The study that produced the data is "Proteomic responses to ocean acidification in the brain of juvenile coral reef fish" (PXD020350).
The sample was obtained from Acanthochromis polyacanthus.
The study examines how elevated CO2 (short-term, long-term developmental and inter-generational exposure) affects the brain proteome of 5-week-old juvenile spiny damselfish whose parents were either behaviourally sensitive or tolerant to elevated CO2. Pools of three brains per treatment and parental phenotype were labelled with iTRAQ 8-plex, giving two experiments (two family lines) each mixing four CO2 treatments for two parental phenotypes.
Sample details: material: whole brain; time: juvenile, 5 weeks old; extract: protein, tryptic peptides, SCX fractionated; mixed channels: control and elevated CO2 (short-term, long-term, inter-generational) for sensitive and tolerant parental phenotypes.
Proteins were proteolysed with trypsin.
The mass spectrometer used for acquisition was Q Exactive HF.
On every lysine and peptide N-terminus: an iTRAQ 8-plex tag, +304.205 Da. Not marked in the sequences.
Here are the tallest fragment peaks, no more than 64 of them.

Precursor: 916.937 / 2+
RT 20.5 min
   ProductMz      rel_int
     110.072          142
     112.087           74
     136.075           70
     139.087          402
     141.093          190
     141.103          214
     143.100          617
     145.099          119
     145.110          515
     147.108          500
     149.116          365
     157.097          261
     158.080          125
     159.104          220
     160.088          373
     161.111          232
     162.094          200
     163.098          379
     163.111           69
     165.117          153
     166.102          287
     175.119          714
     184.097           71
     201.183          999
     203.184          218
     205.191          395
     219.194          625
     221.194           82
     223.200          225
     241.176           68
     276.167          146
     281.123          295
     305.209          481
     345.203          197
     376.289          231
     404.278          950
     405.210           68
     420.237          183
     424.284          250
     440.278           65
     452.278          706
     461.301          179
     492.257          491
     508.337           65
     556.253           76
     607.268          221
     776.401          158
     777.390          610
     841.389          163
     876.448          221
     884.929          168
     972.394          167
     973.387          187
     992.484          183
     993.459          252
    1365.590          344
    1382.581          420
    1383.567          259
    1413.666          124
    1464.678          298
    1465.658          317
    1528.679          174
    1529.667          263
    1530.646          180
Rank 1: VGAEDTDGIDM[Oxidation]AYR
Match probability: 90%
Formula: C69[13C]7H121N20[15N]O29S
Matched intensity: 29%
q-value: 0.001
Neutral mass: 1831.859 Da
Annotated peaks: 175.119 y1+, 556.253 y4+, 841.389 y7+, 404.278 b1+, 461.301 b2+, 776.401 b5+, 992.484 b7+, 492.257 y4-CH4SO+, 777.390 y7-CH4SO+, 993.459 y9-CH4SO+, 1365.590 y13-CH4SO+, 376.289 a1+, 884.929 prec-CH4SO++, 112.087 R-NH3 immonium, 136.075 Y immonium, 305.209 tag ion